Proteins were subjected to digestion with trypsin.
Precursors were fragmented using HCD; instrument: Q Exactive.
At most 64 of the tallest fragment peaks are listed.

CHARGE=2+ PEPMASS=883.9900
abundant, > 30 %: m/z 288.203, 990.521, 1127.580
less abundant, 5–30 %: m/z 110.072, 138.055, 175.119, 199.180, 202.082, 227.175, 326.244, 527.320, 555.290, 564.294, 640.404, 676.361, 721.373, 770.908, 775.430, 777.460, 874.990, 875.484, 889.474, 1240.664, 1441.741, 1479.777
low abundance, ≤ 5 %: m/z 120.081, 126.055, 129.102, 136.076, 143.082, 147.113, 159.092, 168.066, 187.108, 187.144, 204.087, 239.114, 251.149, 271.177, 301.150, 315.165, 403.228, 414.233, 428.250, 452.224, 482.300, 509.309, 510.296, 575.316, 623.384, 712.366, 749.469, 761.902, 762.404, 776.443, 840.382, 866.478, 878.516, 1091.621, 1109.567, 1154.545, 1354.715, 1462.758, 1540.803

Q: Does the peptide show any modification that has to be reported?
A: No, none.

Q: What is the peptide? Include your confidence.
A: LLVSNLHTNVTTADIR, secure, 99%

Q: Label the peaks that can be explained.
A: {"110.072": "immonium H", "175.119": "y_1", "187.108": "int. VS", "199.180": "a_2", "202.082": "int. SN", "227.175": "b_2", "239.114": "int. HT", "251.149": "int. LH", "271.177": "y_2-NH3", "288.203": "y_2", "301.150": "int. VSN", "315.165": "int. SNL", "326.244": "b_3", "403.228": "y_3", "414.233": "int. LVSN", "452.224": "int. SNLH", "509.309": "b_5-H2O", "510.296": "b_5-NH3", "527.320": "b_5", "555.290": "y_10-H2O++", "564.294": "y_10++", "575.316": "y_5", "640.404": "b_6", "676.361": "y_6", "712.366": "y_13-H2O++", "721.373": "y_13++", "749.469": "a_7", "761.902": "y_14-H2O++", "762.404": "y_14-H2O++ M+1", "770.908": "y_14++", "775.430": "y_7", "777.460": "b_7", "874.990": "precursor-H2O++", "875.484": "precursor-NH3++", "878.516": "b_8", "889.474": "y_8", "990.521": "y_9", "1091.621": "b_10", "1109.567": "y_10-H2O", "1127.580": "y_10", "1240.664": "y_11", "1354.715": "y_12", "1441.741": "y_13", "1462.758": "b_14-NH3", "1479.777": "b_14", "1540.803": "y_14"}

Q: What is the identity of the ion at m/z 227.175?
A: m/z 227.175 is b_2: the first 2 residues (LL), charge 1+.

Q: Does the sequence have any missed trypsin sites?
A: It has none.